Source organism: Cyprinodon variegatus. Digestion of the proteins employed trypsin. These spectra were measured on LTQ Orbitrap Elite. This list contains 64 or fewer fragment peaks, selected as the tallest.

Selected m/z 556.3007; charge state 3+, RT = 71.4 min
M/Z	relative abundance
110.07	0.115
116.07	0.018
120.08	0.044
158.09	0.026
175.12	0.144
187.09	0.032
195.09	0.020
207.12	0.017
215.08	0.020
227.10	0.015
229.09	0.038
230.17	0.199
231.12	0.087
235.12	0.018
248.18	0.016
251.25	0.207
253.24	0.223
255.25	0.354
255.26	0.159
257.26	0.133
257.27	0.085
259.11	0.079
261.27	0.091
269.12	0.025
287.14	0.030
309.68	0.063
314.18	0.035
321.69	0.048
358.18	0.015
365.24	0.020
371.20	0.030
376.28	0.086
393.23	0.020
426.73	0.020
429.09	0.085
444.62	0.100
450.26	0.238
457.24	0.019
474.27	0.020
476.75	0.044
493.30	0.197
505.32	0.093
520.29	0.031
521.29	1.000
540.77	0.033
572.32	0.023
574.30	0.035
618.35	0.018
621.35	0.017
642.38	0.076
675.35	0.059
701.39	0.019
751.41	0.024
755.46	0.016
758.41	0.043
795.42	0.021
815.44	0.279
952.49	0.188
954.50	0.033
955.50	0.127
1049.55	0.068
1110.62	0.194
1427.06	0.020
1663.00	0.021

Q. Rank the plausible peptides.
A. (+229.16)-YGAPPHGGGGIGLER (prob. 99%)

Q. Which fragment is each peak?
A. imm. H 110.07, y1-17 158.09, y1 175.12, int HG 195.09, int PH-28 207.12, int GGGG 229.09, cleaved tag 230.17, int PH 235.12, y2-17 287.14, a1 365.24, b1 393.23, b6^2+ 426.73, b2 450.26, y4-17 457.24, y4 474.27, y10^2+ 476.75, a3 493.30, b3 521.29, b10^2+ 540.77, b4 618.35, y7 701.39, y8 758.41, y9 815.44, y10 952.49, y11 1049.55

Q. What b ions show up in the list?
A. b1, b2, b3, b4, b6 and b10.

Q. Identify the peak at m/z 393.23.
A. The annotation at m/z 393.23 is b1, which stands for the first residue (Y), charge 1+.

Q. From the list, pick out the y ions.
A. y1, y4, y7, y8, y9, y10 and y11.